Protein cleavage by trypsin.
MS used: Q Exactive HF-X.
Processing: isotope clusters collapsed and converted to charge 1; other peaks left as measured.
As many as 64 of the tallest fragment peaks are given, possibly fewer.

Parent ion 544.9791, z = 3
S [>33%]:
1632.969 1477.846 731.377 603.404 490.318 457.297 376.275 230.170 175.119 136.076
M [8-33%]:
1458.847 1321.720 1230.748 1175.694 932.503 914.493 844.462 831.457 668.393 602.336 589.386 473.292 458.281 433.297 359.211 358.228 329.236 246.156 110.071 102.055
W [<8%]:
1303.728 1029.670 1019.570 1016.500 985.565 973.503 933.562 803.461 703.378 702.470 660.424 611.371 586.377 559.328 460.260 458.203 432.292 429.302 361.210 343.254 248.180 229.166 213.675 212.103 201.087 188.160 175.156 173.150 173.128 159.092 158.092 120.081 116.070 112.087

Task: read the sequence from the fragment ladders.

The precursor, m/z 544.9791 with charge state 3+, has neutral mass 1631.915 Da.

y series | from C-terminus | start H2O + H+ (19.018):
y1 376.275: +357.257 = K(+229.16)
y2 433.297: +57.022 = G
y3 490.318: +57.021 = G
y4 589.386: +99.068 = V
y5 660.424: +71.038 = A
What is left from the last y ion to MH+: 972.50 = a gap, not read here

Series: b; read from: N-terminus; start: a proton (1.007):
b ion 473.292: +472.285 = a gap that may be R + S, after taking off the terminal +229.16 (this step gives no order)
b ion 602.336: +129.044 = E
b ion 731.377: +129.041 = E
b ion 844.462: +113.085 = L/I
b ion 973.503: +129.041 = E

Result: [472.285 Da]EELEAVGGK[TMT6plex], incomplete where a mass is shown. Mass does not tell L from I, so L stands for either.

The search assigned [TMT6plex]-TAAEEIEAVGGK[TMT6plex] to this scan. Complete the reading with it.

Gap 472.285 -> [TMT6plex]-TAA (472.285)
The peptide's calculated mass is 1631.914 Da.

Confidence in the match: very high
Peak labels:
102.055  immonium E
230.170  whole tag
376.275  y1
433.297  y2
473.292  b3
490.318  y3
589.386  y4
602.336  b4
660.424  y5
703.378  a5
731.377  b5
844.462  b6
973.503  b7